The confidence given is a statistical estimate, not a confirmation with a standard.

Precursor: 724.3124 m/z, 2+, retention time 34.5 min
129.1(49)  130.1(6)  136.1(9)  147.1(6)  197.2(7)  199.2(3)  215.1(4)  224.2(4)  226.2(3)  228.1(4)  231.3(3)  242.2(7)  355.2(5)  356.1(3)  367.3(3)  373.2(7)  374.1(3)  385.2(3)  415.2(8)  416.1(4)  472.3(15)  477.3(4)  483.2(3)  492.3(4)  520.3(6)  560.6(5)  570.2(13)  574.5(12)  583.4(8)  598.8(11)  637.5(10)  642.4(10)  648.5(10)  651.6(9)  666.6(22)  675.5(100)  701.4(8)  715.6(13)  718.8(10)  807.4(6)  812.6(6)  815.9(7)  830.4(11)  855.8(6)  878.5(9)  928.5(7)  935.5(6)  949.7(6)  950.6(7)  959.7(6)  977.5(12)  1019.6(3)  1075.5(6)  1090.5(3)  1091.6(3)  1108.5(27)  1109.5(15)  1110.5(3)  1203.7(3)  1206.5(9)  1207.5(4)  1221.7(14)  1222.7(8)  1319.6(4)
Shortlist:
1. KLMFKTEGPDS(+79.97)D (confident)
PTMs: phosphorylation on S11 | Molecular formula: C59H95N14O24PS | Bond coverage: 8 of 11 | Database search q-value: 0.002 | Protein: Cellular tumor antigen p53 (TP53, P04637)
Explained peaks:
y5 570.2
y8 928.5
y9 1075.5
y10 1206.5
y11 1319.6
b2 242.2
b3 373.2
b4 520.3
b5 648.5
b7 878.5
b8 935.5
b10²⁺ 574.5
y4-H3PO4 415.2
y5-H3PO4 472.3
y8-H3PO4 830.4
y9-H3PO4 977.5
y10-H3PO4 1108.5
y11-H3PO4 1221.7
y11-H2O²⁺ 651.6
b2-H2O 224.2
b3-H2O 355.2
a4 492.3
prec-H3PO4²⁺ 675.5
prec-H2O²⁺ 715.6
b3 M+1 374.1
y10-H3PO4 M+1 1109.5
y10 M+1 1207.5
y11-H3PO4 M+1 1222.7

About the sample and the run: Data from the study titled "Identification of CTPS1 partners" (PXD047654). The sample comes from Homo sapiens. Sample conditions: strain: HEK293T; material: cells; extract: GFP-Trap immunoprecipitate, on-bead tryptic digest. The digest was prepared with trypsin. Instrument: Orbitrap Fusion; fragmentation: HCD. The fragment scans are low resolution (about ±0.5 m/z).